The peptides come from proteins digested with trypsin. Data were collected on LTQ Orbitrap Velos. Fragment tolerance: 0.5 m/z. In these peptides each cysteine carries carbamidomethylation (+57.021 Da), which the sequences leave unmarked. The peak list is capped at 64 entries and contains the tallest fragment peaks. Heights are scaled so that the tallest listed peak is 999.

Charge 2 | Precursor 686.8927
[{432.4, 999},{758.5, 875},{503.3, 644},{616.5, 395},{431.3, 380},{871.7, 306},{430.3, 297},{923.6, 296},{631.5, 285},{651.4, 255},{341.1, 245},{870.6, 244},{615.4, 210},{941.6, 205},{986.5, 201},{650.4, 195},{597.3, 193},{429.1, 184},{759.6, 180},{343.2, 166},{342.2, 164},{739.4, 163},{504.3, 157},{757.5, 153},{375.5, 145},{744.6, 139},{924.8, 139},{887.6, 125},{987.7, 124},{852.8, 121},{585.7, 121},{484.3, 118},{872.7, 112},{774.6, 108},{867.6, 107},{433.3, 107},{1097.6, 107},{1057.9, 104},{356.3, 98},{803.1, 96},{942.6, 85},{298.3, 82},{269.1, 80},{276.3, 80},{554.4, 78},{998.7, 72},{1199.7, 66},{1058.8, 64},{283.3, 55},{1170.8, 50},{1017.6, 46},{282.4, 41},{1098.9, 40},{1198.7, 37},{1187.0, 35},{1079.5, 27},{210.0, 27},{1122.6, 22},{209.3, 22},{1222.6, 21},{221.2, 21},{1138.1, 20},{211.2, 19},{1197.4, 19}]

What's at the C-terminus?
That is arginine (R).

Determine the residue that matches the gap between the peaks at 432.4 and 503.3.
The gap comes to 70.9. The residue that fits is alanine (A), residue mass 71.0.

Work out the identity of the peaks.
y2	276.3
b3-H2O	298.3
y4	432.4
y4 isotope	433.3
b5-H2O	484.3
y5	503.3
y5 isotope	504.3
b6	615.4
y6	616.5
b8-H2O	739.4
b8	757.5
y8	758.5
y8 isotope	759.6
b9	870.6
y9	871.7
y9 isotope	872.7
b10-H2O	923.6
b10-H2O isotope	924.8
b10	941.6
b10 isotope	942.6
y10	986.5
y10 isotope	987.7
b11	998.7
b12-H2O	1079.5
b12	1097.6
b13	1198.7

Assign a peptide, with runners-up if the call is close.
1. TTLADIAALAGVTR [confident]